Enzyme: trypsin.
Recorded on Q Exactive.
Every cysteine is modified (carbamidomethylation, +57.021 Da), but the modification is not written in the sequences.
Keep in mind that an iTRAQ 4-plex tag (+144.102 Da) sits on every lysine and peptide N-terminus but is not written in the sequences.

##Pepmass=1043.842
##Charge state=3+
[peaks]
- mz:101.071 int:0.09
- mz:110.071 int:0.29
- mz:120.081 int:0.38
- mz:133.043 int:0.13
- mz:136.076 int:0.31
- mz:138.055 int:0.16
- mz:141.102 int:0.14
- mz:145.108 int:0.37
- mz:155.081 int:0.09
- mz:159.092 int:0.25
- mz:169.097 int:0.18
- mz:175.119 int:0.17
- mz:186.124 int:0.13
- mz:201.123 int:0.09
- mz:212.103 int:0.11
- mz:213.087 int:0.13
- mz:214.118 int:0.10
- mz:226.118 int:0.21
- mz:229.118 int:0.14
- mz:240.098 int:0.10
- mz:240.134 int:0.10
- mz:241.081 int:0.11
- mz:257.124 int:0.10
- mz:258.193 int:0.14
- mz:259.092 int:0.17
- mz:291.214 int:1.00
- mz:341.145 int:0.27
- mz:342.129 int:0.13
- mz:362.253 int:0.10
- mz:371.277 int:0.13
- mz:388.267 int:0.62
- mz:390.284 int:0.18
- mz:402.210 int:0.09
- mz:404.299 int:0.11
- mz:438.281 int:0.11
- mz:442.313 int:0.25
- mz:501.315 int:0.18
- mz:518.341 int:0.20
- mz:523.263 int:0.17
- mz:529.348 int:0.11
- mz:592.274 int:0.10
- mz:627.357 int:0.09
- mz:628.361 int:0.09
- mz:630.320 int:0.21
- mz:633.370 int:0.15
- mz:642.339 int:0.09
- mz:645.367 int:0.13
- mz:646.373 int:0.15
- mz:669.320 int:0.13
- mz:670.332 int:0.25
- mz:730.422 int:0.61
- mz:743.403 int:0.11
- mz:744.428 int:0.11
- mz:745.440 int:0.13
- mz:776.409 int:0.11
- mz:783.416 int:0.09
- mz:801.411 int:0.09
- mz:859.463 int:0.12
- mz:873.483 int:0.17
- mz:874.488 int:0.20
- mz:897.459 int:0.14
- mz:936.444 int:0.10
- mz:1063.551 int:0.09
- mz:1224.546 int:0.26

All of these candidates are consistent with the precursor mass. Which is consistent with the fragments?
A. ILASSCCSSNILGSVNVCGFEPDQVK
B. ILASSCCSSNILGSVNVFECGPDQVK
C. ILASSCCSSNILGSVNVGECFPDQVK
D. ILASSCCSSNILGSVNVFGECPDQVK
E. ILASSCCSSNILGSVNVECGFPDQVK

The peptide is ILASSCCSSNILGSVNVCGFEPDQVK (A). Matched fragment ions of the b and y series: 14 for A, 12 for B, 12 for C, 12 for D and 12 for E.

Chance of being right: 99%
Fragment annotation: Imm-Q (101.071), Imm-F (120.081), Imm-C(cam) (133.043), whole tag (145.108), b1 (258.193), y1 (291.214), internal-PDQ (341.145), internal-EPD (342.129), b2 (371.277), y2 (390.284), b3 (442.313), y3-NH3 (501.315), y3 (518.341), b4 (529.348), y4 (633.370), y5 (730.422), b6 (776.409), y6 (859.463), b7 (936.444), y8 (1063.551), b10 (1224.546)